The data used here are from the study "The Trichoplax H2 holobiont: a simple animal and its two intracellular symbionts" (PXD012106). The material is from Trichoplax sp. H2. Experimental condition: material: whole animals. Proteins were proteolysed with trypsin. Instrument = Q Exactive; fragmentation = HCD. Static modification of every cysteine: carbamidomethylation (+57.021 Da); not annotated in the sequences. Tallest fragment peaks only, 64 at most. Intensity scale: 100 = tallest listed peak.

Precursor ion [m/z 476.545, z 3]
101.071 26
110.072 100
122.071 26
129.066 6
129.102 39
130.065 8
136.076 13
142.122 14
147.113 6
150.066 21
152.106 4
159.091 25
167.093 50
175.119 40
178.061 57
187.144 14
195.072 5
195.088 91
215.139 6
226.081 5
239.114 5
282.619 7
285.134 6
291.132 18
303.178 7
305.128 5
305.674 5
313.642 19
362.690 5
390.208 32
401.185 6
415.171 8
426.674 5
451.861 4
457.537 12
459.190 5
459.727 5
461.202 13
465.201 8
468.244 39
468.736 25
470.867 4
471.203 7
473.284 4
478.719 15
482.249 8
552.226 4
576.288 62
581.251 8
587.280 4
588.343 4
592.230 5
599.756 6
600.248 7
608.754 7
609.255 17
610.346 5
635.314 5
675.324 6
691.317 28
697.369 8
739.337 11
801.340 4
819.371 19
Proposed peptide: GHYNHQDWSQR
How sure: confident, 99%
Mods: none | Elemental formula: C61H82N22O19 | Measured neutral mass: 1426.613 Da | Order taken from the database: Y3-N4
Fragment ions: 110.072 -> Imm-H; 195.088 -> b2; 576.288 -> y4; 167.093 -> a2; 175.119 -> y1; 390.208 -> y3; 691.317 -> y5; 101.071 -> Imm-Q; 159.091 -> Imm-W; 819.371 -> y6; 609.255 -> b5; 478.719 -> y7^2; 136.076 -> Imm-Y; 457.537 -> y10^3; 415.171 -> int. HYN; 608.754 -> y9-NH3^2; 303.178 -> y2; 471.203 -> precursor-NH3^3 isotope; 401.185 -> y6-H2O^2; 426.674 -> b7^2; 592.230 -> b5-NH3; 305.128 -> b5^2; 470.867 -> precursor-NH3^3